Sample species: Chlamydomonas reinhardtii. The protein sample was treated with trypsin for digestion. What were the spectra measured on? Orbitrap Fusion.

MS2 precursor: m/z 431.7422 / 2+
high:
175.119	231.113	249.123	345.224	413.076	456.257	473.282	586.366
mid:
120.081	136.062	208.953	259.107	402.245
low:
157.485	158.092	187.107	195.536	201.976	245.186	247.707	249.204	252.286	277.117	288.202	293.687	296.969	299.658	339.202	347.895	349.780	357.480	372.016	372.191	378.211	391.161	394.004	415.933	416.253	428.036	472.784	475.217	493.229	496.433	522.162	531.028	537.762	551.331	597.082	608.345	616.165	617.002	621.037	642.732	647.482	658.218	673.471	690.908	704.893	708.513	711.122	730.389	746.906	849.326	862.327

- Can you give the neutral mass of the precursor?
  That works out to 861.470 Da: (m/z − 1.00728) × 2.

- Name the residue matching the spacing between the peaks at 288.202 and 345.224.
  gap=57.022; residue=glycine (G); residue mass=57.021

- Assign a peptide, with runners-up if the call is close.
  EFLQGLR
Confidence: 99%

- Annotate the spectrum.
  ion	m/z
y1	175.119
y2	288.202
y3	345.224
y4	473.282
y5	586.366
y5 2+	293.687
b2	277.117
y1-NH3	158.092
y4-NH3	456.257
b2-H2O	259.107
b3-H2O	372.191
a2	249.123
imm. F	120.081

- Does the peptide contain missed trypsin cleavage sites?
  None.

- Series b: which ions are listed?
  b2.

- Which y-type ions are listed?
  y1, y2, y3, y4 and y5.